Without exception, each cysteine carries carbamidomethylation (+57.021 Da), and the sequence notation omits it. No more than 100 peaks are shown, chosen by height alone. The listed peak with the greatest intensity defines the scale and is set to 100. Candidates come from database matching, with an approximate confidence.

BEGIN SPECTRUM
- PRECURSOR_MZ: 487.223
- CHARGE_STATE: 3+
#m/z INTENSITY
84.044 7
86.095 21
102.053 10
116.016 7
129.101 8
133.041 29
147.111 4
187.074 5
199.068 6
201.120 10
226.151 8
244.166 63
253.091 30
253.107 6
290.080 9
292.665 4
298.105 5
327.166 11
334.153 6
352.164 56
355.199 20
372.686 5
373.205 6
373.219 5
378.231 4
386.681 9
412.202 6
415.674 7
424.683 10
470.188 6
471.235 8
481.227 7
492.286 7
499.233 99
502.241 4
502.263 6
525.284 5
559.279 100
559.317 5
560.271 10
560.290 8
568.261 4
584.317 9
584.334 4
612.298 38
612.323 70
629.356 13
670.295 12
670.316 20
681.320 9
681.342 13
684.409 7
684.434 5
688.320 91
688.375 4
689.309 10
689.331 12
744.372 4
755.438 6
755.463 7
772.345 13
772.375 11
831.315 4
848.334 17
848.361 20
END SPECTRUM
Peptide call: DHVFLCEGEEPK - near certain, 99%
Chemical formula: C63H94N16O22S
Calculated mass: 1458.6449 Da
Matched intensity: 64%
Backbone bonds with an ion: 10 of 11
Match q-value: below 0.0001
Protein match: Jupiter microtubule associated homolog 2 (JPT2, Q9H910)
Organism: Homo sapiens
Peak assignments: 84.044 Imm-E-H2O | 86.095 Imm-L/I | 147.111 y1 | 187.074 EG internal | 244.166 y2 | 253.091 b2 | 334.153 b3-H2O | 352.164 b3 | 355.199 y3-H2O | 373.205 y3 | 386.681 b6++ | 415.674 y7-H2O++ | 424.683 y7++ | 471.235 a4 | 481.227 y8++ | 499.233 b4 | 502.241 y4 | 559.279 y5 | 612.323 b5 | 670.295 y6-H2O | 688.320 y6 | 772.345 b6 | 831.315 y7-NH3 | 848.334 y7

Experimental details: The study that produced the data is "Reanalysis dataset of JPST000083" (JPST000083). organism=Homo sapiens. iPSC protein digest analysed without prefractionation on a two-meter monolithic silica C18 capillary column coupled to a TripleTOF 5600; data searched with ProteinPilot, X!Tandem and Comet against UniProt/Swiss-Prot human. Conditions of this sample: strain: 414C2 induced pluripotent stem cell line; material: cells. Enzymatic digestion was performed using trypsin. Instrument of acquisition: TripleTOF 5600.